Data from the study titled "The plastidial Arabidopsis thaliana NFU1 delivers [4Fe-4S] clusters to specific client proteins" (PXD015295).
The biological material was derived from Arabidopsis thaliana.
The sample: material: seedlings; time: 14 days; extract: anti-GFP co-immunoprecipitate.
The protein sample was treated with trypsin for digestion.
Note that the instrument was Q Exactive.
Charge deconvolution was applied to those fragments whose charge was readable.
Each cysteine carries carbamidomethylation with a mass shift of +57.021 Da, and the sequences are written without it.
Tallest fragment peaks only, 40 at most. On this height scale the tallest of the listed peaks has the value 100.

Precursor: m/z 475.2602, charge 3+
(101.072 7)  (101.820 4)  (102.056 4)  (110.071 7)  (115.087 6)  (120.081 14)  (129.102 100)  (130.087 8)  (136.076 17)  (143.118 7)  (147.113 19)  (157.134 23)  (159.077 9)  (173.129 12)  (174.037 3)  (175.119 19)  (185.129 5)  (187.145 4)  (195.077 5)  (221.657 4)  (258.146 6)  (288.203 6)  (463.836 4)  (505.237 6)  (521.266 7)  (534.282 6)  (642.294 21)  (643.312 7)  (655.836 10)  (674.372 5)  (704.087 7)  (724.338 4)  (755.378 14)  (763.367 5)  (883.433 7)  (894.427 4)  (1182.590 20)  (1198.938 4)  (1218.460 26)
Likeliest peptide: IKDAIQLHNTDR
Reliability: very high, 99%
Chemical formula: C60H102N20O20; Calculated mass: 1422.7579 Da; Precursor mass error: +0.6 ppm; Matched intensity: 26%; Measured neutral mass: 1422.759 Da; Order taken from the database: A4-I5, N9-D11
Explained peaks: immonium Q 101.072, immonium H 110.071, y1 175.119, y4 505.237, y9²⁺ 534.282, y5 642.294, y11²⁺ 655.836, y6 755.378, y7 883.433, y10 1182.590